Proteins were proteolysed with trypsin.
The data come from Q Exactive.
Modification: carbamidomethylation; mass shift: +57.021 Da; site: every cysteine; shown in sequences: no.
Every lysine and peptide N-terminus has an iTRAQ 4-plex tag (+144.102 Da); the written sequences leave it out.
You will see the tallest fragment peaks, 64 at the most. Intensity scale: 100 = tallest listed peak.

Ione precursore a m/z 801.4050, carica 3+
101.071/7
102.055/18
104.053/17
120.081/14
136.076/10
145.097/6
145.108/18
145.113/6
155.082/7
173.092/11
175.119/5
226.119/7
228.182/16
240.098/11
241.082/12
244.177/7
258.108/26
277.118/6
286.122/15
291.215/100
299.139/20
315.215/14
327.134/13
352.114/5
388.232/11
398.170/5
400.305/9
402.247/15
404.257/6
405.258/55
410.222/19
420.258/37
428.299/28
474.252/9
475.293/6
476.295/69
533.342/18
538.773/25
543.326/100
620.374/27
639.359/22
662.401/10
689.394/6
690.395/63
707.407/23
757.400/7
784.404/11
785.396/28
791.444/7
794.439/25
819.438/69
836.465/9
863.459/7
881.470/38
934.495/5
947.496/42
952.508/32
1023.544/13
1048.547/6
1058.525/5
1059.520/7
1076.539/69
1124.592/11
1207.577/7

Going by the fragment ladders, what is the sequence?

Precursor m/z 801.4050 at 3+ works out to 2401.193 Da neutral mass.

y ions read from the C-terminal end; the starting point is water plus a proton (19.018):
y1 291.215: +272.197 = K(+144.10)
y2 420.258: +129.043 = E
y3 533.342: +113.084 = L/I
y4 620.374: +87.032 = S
y5 707.407: +87.033 = S
y6 794.439: +87.032 = S
y7 881.470: +87.031 = S
y8 952.508: +71.038 = A
y9 1023.544: +71.036 = A
y10 1124.592: +101.048 = T
What is left from the last y ion to MH+: 1277.61 = a gap that this step does not resolve

b ladder (N-terminus first), start = proton (1.007):
b1 244.177: +243.170 = V with the terminal +144.10
b2 315.215: +71.038 = A
b3 428.299: +113.084 = L/I
b4 543.326: +115.027 = D
b5 690.395: +147.069 = F
b6 819.438: +129.043 = E
b7 947.496: +128.058 = Q
b8 1076.539: +129.043 = E
b9 1207.577: +131.038 = M

The complement of y 1124.592 lies 71.04 from b 1207.577: A

Matched peptide: VALDFEQEMATAASSSSLEK. Calculated mass: 2401.193 Da. Note that the steps do not separate L from I.

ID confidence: 0.99
Ion assignments: 291.215 y1+; 543.326 b4+; 819.438 b6+; 1076.539 b8+; 690.395 b5+; 947.496 b7+; 881.470 y7+; 420.258 y2+; 952.508 y8+; 428.299 b3+; 620.374 y4+; 258.108 internal-EQ; 794.439 y6+; 707.407 y5+; 533.342 y3+; 145.108 whole tag; 102.055 imm E; 104.053 imm M; 402.247 y2-H2O+; 120.081 imm F; 315.215 b2+; 1023.544 y9+; 240.098 internal-EQ-H2O; 173.092 internal-AT; 1124.592 y10+; 662.401 a5+; 400.305 a3+; 244.177 b1+; 155.082 internal-AT-H2O; 1059.520 b8-NH3+; 1207.577 b9+; 101.071 imm Q; 863.459 y7-H2O+; 791.444 a6+; 145.097 internal-AT-CO; 277.118 internal-FE; 689.394 y5-H2O+; 1048.547 a8+; 934.495 y8-H2O+; 1058.525 b8-H2O+